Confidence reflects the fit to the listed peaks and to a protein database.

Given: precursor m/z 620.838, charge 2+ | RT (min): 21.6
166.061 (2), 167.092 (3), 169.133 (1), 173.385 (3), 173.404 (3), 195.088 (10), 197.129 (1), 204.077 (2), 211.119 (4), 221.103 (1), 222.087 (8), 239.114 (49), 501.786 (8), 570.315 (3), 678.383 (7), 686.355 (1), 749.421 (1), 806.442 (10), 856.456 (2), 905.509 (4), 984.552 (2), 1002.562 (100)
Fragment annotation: 678.383 -> y6 | 749.421 -> y7 +A | 806.442 -> y8 +G | 905.509 -> y9 +V | 1002.562 -> y10 +P | 501.786 -> y10(2+) | 570.315 -> y11(2+) +H | 239.114 -> b2 +TH | 984.552 -> y10-H2O | 221.103 -> b2-H2O | 211.119 -> a2 | 169.133 -> internal PV-CO | 197.129 -> internal PV
Putative peptide: THPVGAPTYGLK
Match confidence: firm
Other possibilities: none close
PTMs: none | Elemental formula: C57H89N15O16 | Order taken from the database: P7-K12

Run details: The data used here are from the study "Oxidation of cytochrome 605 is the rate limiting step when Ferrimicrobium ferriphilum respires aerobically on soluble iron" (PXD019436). Sample: Ferrimicrobium acidiphilum DSM 19497. Recorded for this sample: run type: fraction series; strain: DSM 19497; material: cells; fraction: basic reverse phase fraction 07. The enzyme used for digestion was trypsin. Spectra from Orbitrap Fusion, fragmentation method HCD.